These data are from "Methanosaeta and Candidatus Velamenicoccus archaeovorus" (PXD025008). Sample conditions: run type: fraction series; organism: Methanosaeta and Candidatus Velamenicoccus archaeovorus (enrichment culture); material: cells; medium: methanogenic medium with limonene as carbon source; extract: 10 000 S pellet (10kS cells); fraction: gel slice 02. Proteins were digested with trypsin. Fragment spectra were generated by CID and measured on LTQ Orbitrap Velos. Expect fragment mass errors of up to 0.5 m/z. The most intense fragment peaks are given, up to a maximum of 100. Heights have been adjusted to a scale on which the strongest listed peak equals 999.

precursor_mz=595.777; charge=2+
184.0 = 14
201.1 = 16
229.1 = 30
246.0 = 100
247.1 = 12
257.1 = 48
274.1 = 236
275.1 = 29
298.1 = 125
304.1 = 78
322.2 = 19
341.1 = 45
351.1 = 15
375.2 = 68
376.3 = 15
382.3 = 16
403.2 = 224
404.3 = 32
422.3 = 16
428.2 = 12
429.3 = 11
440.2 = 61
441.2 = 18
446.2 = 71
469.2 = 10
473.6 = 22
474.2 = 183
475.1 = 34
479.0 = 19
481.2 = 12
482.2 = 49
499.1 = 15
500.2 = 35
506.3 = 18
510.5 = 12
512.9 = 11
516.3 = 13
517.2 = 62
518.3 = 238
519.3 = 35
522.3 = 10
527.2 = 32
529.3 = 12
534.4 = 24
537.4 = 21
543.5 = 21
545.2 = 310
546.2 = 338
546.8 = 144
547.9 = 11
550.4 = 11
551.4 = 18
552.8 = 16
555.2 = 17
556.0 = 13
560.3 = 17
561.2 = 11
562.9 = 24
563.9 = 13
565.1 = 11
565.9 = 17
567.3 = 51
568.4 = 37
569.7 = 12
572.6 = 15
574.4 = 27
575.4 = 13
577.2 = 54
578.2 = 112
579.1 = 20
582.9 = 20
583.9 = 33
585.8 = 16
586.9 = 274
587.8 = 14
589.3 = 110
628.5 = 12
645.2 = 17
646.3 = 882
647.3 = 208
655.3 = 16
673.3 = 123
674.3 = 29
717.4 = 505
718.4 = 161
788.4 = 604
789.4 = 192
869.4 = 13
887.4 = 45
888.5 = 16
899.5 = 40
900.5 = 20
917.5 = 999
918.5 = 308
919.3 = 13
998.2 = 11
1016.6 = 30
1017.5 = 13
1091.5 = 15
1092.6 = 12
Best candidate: VC(pam)EAAGADVER
Confidence in the match: 0.99
Chemical formula: C47H79N15O19S; Cleavages seen: 9 of 10; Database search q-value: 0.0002; Residues the ladder does not order: D8-V9
Fragment matches:
y9+ 917.5
y6+ 646.3
y8+ 788.4
y7+ 717.4
y10++ 546.2
b5+ 545.2
y9+ iso1 918.5
precursor-H2O++ 586.9
y4+ 518.3
b2+ 274.1
b3+ or y3+ 403.2
y6+ iso1 647.3
y8+ iso1 789.4
b4+ 474.2
y7+ iso1 718.4
b7+ 673.3
y5+ 589.3
a2+ 246.0
y2+ 304.1
a4+ 446.2
a3+ 375.2
a5+ 517.2
b2-NH3+ 257.1
b9+ 887.4
y9-H2O+ 899.5
y4-H2O+ 500.2
y4+ iso1 519.3
b4+ iso1 475.1
b5-H2O+ 527.2
b10+ 1016.6
b7+ iso1 674.3
b9+ iso1 888.5
b10+ iso1 1017.5